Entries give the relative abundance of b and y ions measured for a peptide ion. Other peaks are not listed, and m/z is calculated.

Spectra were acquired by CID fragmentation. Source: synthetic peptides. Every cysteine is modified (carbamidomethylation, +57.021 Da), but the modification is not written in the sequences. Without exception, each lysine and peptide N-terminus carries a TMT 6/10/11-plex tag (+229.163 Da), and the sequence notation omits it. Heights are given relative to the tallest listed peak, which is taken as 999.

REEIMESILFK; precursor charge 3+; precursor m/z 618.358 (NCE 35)
(318.718 30) <y3++>
(322.682 70) <b3++>
(375.260 20) <y4++>
(376.276 480) <y1>
(379.224 30) <b4++>
(444.744 130) <b5++>
(483.297 20) <y6++>
(509.265 340) <b6++>
(523.344 999) <y2>
(552.781 699) <b7++>
(609.323 669) <b8++>
(636.428 719) <y3>
(644.357 40) <b3>
(665.866 759) <b9++>
(734.402 10) <y10++>
(739.400 270) <b10++>
(749.512 110) <y4>
(757.441 20) <b4>
(836.544 120) <y5>
(888.481 30) <b5>
(965.587 40) <y6>
(1017.524 40) <b6>
(1104.556 70) <b7>
(1217.640 60) <b8>
(1330.724 10) <b9>

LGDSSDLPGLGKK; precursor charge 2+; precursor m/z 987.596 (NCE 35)
(343.254 30) <b1>
(376.276 30) <y1>
(400.276 20) <b2>
(515.303 330) <b3>
(529.360 90) <y6++>
(585.902 170) <y7++>
(602.335 30) <b4>
(643.416 10) <y8++>
(689.367 30) <b5>
(730.448 190) <y10++>
(733.534 50) <y2>
(787.961 20) <y11++>
(790.555 170) <y3>
(799.961 50) <b12++>
(804.394 999) <b6>
(816.472 40) <y12++>
(903.639 50) <y4>
(917.478 270) <b7>
(960.661 140) <y5>
(1014.531 30) <b8>
(1057.713 559) <y6>
(1071.552 40) <b9>
(1170.797 659) <y7>
(1184.636 60) <b10>
(1241.657 10) <b11>
(1285.824 30) <y8>
(1372.856 20) <y9>
(1459.888 250) <y10>
(1574.915 10) <y11>
(1598.915 20) <b12>
(1631.937 40) <y12>

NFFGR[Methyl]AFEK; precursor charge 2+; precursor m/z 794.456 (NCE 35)
(344.213 270) <b1>
(362.216 20) <y4++>
(376.276 599) <y1>
(447.274 20) <y5++>
(475.785 50) <y6++>
(491.282 410) <b2>
(505.318 140) <y2>
(542.300 120) <b7++>
(549.319 120) <y7++>
(606.822 769) <b8++>
(622.853 150) <y8++>
(638.350 310) <b3>
(652.387 210) <y3>
(695.371 180) <b4>
(723.424 629) <y4>
(865.488 160) <b5>
(893.541 30) <y5>
(936.525 90) <b6>
(950.562 230) <y6>
(1083.594 180) <b7>
(1097.630 160) <y7>
(1212.636 999) <b8>
(1244.699 230) <y8>

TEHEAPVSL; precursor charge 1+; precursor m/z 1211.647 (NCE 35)
(460.260 110) <b2>
(486.292 10) <y5>
(597.319 230) <b3>
(726.362 669) <b4>
(752.394 70) <y7>
(797.399 999) <b5>
(881.436 20) <y8>
(894.452 60) <b6>
(993.520 310) <b7>
(1080.552 110) <b8>

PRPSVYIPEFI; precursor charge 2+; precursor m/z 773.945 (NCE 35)
(279.170 80) <y2>
(465.274 120) <b6++>
(505.266 340) <y4>
(521.816 240) <b7++>
(570.342 100) <b8++>
(618.350 40) <y5>
(634.864 779) <b9++>
(708.398 709) <b10++>
(766.477 30) <b5>
(929.541 120) <b6>
(1042.625 999) <b7>
(1268.720 90) <b9>

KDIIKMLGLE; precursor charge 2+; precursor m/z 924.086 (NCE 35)
(587.428 60) <b1>
(630.875 30) <y9++>
(643.444 290) <b5++>
(702.455 370) <b2>
(708.964 579) <b6++>
(765.506 589) <b7++>
(794.017 999) <b8++>
(815.539 110) <b3>
(850.559 859) <b9++>
(928.623 30) <b4>
(1032.632 60) <y7>
(1145.717 230) <y8>
(1260.744 90) <y9>
(1285.881 20) <b5>

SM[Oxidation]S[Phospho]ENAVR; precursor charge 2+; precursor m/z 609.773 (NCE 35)
(175.119 110) <y1>
(230.137 90) <y4++>
(274.187 150) <y2>
(317.202 80) <b1>
(345.224 170) <y3>
(451.676 50) <y7++>
(459.267 509) <y4>
(464.238 170) <b2>
(588.310 999) <y5>
(631.236 40) <b3>
(755.308 50) <y6>
(760.279 80) <b4>
(874.322 130) <b5>
(902.344 30) <y7>
(945.359 220) <b6>
(1044.427 440) <b7>

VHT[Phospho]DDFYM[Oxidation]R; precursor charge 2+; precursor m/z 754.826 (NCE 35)
(322.154 50) <y2>
(329.239 280) <b1>
(381.673 10) <b4++>
(439.186 20) <b5++>
(466.298 220) <b2>
(485.218 130) <y3>
(512.721 20) <b6++>
(590.710 60) <y8++>
(594.252 10) <b7++>
(632.286 999) <y4>
(647.312 30) <b3>
(667.770 40) <b8++>
(747.313 470) <y5>
(762.339 200) <b4>
(862.340 859) <y6>
(877.365 859) <b5>
(1024.434 100) <b6>
(1043.354 80) <y7>
(1180.413 90) <y8>
(1187.497 30) <b7>
(1334.533 80) <b8>

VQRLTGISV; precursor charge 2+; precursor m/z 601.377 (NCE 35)
(205.118 110) <y2>
(329.239 140) <b1>
(363.745 40) <b4++>
(373.232 40) <y7++>
(375.224 10) <y4>
(414.269 110) <b5++>
(442.779 400) <b6++>
(457.297 80) <b2>
(476.271 30) <y5>
(499.321 729) <b7++>
(542.837 999) <b8++>
(613.398 50) <b3>
(726.482 40) <b4>
(745.457 60) <y7>
(827.530 40) <b5>
(873.515 230) <y8>
(884.552 110) <b6>
(997.636 160) <b7>
(1084.668 20) <b8>

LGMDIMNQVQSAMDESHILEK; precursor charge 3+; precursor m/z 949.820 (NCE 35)
(343.254 161) <b1>
(376.276 967) <y1>
(400.276 129) <b2>
(434.776 97) <y5++>
(478.292 64) <y6++>
(505.318 322) <y2>
(531.316 97) <b3>
(542.814 97) <y7++>
(600.327 161) <y8++>
(618.402 999) <y3>
(646.343 612) <b4>
(665.847 193) <y9++>
(701.366 193) <y10++>
(731.486 677) <y4>
(744.882 226) <y11++>
(759.427 580) <b5>
(808.911 64) <y12++>
(868.545 516) <y5>
(890.468 612) <b6>
(922.475 870) <y14++>
(955.577 129) <y6>
(979.496 129) <y15++>
(1004.511 193) <b7>
(1045.016 226) <y16++>
(1058.987 290) <b17++>
(1084.620 226) <y7>
(1101.558 483) <y17++>
(1115.529 580) <b18++>
(1132.569 419) <b8>
(1159.072 64) <y18++>
(1172.071 226) <b19++>
(1199.647 354) <y8>
(1224.592 290) <y19++>
(1231.638 451) <b9>
(1236.592 387) <b20++>
(1253.103 97) <y20++>
(1330.687 290) <y9>
(1359.696 258) <b10>
(1401.724 129) <y10>
(1446.728 64) <b11>
(1488.757 64) <y11>
(1517.765 64) <b12>
(1616.815 64) <y12>
(1648.806 97) <b13>
(1763.833 97) <b14>
(1892.875 32) <b15>

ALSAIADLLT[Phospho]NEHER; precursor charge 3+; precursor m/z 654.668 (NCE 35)
(285.635 40) <y4++>
(301.207 40) <b1>
(304.162 140) <y2>
(342.657 50) <y5++>
(414.291 80) <b2>
(433.164 70) <y6++>
(441.220 300) <y3>
(489.706 250) <y7++>
(501.323 90) <b3>
(546.248 260) <y8++>
(570.263 280) <y4>
(572.361 999) <b4>
(603.761 260) <y9++>
(639.280 360) <y10++>
(684.306 380) <y5>
(685.445 549) <b5>
(695.822 80) <y11++>
(731.340 120) <y12++>
(756.482 240) <b6>
(774.856 50) <y13++>
(829.921 160) <b13++>
(831.398 50) <y14++>
(865.320 200) <y6>
(871.509 889) <b7>
(894.443 330) <b14++>
(978.404 140) <y7>
(984.593 210) <b8>
(1091.488 30) <y8>
(1097.677 70) <b9>
(1206.515 40) <y9>
(1277.552 10) <y10>